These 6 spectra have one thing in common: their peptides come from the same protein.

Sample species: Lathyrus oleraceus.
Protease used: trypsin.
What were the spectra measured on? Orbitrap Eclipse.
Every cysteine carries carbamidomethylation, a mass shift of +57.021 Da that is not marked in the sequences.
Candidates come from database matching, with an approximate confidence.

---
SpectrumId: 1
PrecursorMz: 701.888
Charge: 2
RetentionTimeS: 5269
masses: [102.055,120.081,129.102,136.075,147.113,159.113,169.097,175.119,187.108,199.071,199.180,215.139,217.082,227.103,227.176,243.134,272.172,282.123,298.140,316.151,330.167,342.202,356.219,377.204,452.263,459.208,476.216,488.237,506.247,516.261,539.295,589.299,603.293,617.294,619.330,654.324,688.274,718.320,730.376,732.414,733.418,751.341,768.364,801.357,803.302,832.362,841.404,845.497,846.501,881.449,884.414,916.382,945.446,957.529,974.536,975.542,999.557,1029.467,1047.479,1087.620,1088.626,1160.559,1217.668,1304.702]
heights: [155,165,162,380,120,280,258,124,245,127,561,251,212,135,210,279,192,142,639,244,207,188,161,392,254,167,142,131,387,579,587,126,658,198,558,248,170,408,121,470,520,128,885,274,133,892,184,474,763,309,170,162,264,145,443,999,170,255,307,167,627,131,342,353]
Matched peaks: 147.113 -> y1 +K, 377.204 -> y3 +TE, 506.247 -> y4 +E, 619.330 -> y5 +L, 732.414 -> y6 +L, 845.497 -> y7 +L, 974.536 -> y8 +E, 1087.620 -> y9 +L, 187.108 -> b2 +VS, 316.151 -> b3 +E, 129.102 -> y1-H2O, 488.237 -> y4-H2O, 169.097 -> b2-H2O, 298.140 -> b3-H2O, 159.113 -> a2, 330.167 -> internal SEL, 356.219 -> internal LEL, 459.208 -> internal SELE, 102.055 -> imm E
Candidates:
1. VSELELLLETEK: 99%

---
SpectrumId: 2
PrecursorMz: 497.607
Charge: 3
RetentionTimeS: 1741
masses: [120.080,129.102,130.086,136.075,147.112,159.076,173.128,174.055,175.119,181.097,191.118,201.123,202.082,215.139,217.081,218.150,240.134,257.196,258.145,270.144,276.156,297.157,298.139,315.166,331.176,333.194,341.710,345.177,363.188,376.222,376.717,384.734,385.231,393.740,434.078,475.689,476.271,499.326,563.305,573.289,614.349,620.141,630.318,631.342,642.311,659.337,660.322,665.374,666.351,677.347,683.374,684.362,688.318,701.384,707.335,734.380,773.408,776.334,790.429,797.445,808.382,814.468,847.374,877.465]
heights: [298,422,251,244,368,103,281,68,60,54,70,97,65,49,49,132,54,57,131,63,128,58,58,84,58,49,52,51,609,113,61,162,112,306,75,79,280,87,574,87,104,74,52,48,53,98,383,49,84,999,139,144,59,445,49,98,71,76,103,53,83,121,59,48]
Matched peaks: 147.112 -> y1 +K, 276.156 -> y2 +E, 363.188 -> y3 +S, 476.271 -> y4 +L, 563.305 -> y5 +S, 677.347 -> y6 +N, 790.429 -> y7 +L, 877.465 -> y8 +S, 257.196 -> b2 +KK, 129.102 -> b2²⁺, 499.326 -> b4 +LE, 614.349 -> b5 +D, 701.384 -> b6 +S, 814.468 -> b7 +L, 130.086 -> y1-NH3, 258.145 -> y2-H2O, 345.177 -> y3-H2O, 659.337 -> y6-H2O, 660.322 -> y6-NH3, 773.408 -> y7-NH3, 683.374 -> b6-H2O, 684.362 -> b6-NH3, 797.445 -> b7-NH3, 173.128 -> internal SL-CO, 201.123 -> internal SL, 202.082 -> internal NS, 217.081 -> internal SE, 297.157 -> internal SLN-H2O, 315.166 -> internal SLN
Candidates:
1. KKLEDSLNSLSEK: 99%

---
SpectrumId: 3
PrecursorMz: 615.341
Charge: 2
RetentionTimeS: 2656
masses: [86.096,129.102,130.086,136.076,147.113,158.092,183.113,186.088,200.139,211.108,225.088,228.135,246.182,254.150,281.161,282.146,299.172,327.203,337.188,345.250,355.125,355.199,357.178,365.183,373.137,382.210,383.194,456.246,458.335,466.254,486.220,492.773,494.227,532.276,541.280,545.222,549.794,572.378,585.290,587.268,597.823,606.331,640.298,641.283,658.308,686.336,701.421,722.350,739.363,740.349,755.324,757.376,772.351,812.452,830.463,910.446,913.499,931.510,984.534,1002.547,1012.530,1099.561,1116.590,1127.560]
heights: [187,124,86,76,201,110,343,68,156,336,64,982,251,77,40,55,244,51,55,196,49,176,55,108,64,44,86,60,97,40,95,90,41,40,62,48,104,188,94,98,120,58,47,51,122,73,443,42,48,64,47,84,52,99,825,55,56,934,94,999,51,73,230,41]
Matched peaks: 147.113 -> y1 +K, 246.182 -> y2 +V, 345.250 -> y3 +V, 458.335 -> y4 +L, 572.378 -> y5 +N, 701.421 -> y6 +E, 830.463 -> y7 +E, 931.510 -> y8 +T, 466.254 -> y8²⁺, 1002.547 -> y9 +A, 1116.590 -> y10 +N, 228.135 -> b2 +LN, 299.172 -> b3 +A, 658.308 -> b6 +TEE, 772.351 -> b7 +N, 129.102 -> y1-H2O, 130.086 -> y1-NH3, 812.452 -> y7-H2O, 913.499 -> y8-H2O, 984.534 -> y9-H2O, 492.773 -> y9-H2O²⁺, 1099.561 -> y10-NH3, 549.794 -> y10-H2O²⁺, 211.108 -> b2-NH3, 281.161 -> b3-H2O, 282.146 -> b3-NH3, 382.210 -> b4-H2O, 383.194 -> b4-NH3, 640.298 -> b6-H2O, 641.283 -> b6-NH3, 755.324 -> b7-NH3, 200.139 -> a2, 606.331 -> p-H2O²⁺, 158.092 -> internal NA-CO, 186.088 -> internal NA, 327.203 -> internal NLV, 355.125 -> internal EEN-H2O, 357.178 -> internal ENL, 373.137 -> internal EEN, 456.246 -> internal ENLV, 486.220 -> internal EENL, 86.096 -> imm L/I
Candidates:
1. LNATEENLVVK: 99%

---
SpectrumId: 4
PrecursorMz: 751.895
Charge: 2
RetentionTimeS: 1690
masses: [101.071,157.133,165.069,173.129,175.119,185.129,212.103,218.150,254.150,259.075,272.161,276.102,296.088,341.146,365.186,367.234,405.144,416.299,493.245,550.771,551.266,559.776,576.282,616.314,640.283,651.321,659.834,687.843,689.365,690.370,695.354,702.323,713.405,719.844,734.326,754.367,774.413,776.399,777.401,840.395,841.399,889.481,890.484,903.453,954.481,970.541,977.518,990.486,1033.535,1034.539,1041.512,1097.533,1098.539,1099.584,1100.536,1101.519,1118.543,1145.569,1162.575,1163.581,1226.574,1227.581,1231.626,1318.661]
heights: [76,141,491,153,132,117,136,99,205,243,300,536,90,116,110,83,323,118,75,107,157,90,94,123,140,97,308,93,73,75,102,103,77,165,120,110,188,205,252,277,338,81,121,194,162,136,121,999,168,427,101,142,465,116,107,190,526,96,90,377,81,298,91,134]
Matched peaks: 175.119 -> y1 +R, 416.299 -> y3 +LK, 774.413 -> y6 +NED, 903.453 -> y7 +E, 990.486 -> y8 +S, 1118.543 -> y9 +Q, 559.776 -> y9²⁺, 1231.626 -> y10 +L, 616.314 -> y10²⁺, 1318.661 -> y11 +S, 659.834 -> y11²⁺, 695.354 -> y12²⁺ +A, 185.129 -> b2 +LA, 272.161 -> b3 +S, 1100.536 -> y9-H2O, 1101.519 -> y9-NH3, 550.771 -> y9-H2O²⁺, 551.266 -> y9-NH3²⁺, 651.321 -> y11-NH3²⁺, 254.150 -> b3-H2O, 367.234 -> b4-H2O, 157.133 -> a2, 101.071 -> imm Q
Candidates:
1. LASLQSENEDLKR: 99%

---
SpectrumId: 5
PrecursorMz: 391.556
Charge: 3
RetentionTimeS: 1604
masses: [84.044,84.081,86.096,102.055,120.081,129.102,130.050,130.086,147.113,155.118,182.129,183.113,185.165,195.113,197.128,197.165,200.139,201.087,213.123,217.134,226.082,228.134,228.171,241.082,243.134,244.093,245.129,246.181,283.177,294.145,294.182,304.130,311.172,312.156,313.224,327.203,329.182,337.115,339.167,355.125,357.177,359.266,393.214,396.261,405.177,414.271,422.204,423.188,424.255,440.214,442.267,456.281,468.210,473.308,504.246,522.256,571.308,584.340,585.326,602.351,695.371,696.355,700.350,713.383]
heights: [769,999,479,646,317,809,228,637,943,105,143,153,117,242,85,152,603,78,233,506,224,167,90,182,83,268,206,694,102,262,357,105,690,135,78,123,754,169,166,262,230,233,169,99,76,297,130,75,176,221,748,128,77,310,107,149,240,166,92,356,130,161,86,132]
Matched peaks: 147.113 -> y1 +K, 246.181 -> y2 +V, 359.266 -> y3 +L, 473.308 -> y4 +N, 602.351 -> y5 +E, 200.139 -> b2 +KA, 329.182 -> b3 +E, 442.267 -> b4 +L, 571.308 -> b5 +E, 700.350 -> b6 +E, 129.102 -> y1-H2O, 130.086 -> y1-NH3, 228.171 -> y2-H2O, 456.281 -> y4-NH3, 584.340 -> y5-H2O, 585.326 -> y5-NH3, 713.383 -> y6-H2O, 182.129 -> b2-H2O, 183.113 -> b2-NH3, 311.172 -> b3-H2O, 312.156 -> b3-NH3, 424.255 -> b4-H2O, 213.123 -> b4-NH3²⁺, 414.271 -> a4, 201.087 -> internal AE, 226.082 -> internal EN-H2O, 228.134 -> internal NL, 243.134 -> internal EL, 244.093 -> internal EN, 327.203 -> internal NLV, 339.167 -> internal ENL-H2O, 357.177 -> internal ENL, 84.044 -> imm E-H2O, 84.081 -> imm K-NH3, 86.096 -> imm L/I, 102.055 -> imm E
Candidates:
1. KAELEENLVK: 99%

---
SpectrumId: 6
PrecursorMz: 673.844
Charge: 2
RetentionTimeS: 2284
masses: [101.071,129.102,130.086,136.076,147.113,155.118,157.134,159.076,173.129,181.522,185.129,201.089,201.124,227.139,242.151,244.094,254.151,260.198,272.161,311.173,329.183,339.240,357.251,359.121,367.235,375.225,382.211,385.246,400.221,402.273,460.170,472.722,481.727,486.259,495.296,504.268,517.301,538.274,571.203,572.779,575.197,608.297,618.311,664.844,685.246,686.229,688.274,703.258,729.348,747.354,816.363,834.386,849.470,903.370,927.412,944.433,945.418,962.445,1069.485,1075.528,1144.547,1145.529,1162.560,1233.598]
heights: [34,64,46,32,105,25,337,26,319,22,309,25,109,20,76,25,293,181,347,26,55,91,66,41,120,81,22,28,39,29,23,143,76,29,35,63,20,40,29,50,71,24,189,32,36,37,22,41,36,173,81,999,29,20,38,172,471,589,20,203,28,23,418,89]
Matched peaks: 147.113 -> y1 +K, 260.198 -> y2 +L, 375.225 -> y3 +D, 504.268 -> y4 +E, 618.311 -> y5 +N, 747.354 -> y6 +E, 834.386 -> y7 +S, 962.445 -> y8 +Q, 481.727 -> y8²⁺, 1075.528 -> y9 +L, 538.274 -> y9²⁺, 1162.560 -> y10 +S, 1233.598 -> y11 +A, 185.129 -> b2 +LA, 272.161 -> b3 +S, 385.246 -> b4 +L, 129.102 -> y1-H2O, 130.086 -> y1-NH3, 486.259 -> y4-H2O, 729.348 -> y6-H2O, 944.433 -> y8-H2O, 945.418 -> y8-NH3, 472.722 -> y8-H2O²⁺, 1144.547 -> y10-H2O, 1145.529 -> y10-NH3, 572.779 -> y10-H2O²⁺, 608.297 -> y11-H2O²⁺, 254.151 -> b3-H2O, 367.235 -> b4-H2O, 495.296 -> b5-H2O, 1069.485 -> b10-H2O, 157.134 -> a2, 357.251 -> a4, 664.844 -> p-H2O²⁺, 159.076 -> internal AS, 173.129 -> internal SL-CO, 201.124 -> internal SL, 242.151 -> internal LQ, 244.094 -> internal EN, 311.173 -> internal SLQ-H2O, 329.183 -> internal SLQ, 359.121 -> internal NED, 400.221 -> internal ASLQ, 460.170 -> internal SENE, 101.071 -> imm Q
Candidates:
1. LASLQSENEDLK: 99%

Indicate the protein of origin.
Uncharacterized protein (KIW84_074098, A0A9D4VSV0, Pisum sativum).

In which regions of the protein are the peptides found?
VSELELLLETEK (625-636), KKLEDSLNSLSEK (710-722), LNATEENLVVK (765-775), LASLQSENEDLK (853-864), LASLQSENEDLKR (853-865), KAELEENLVK (997-1006).

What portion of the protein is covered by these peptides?
4% of the protein: 59 of 1360 residues.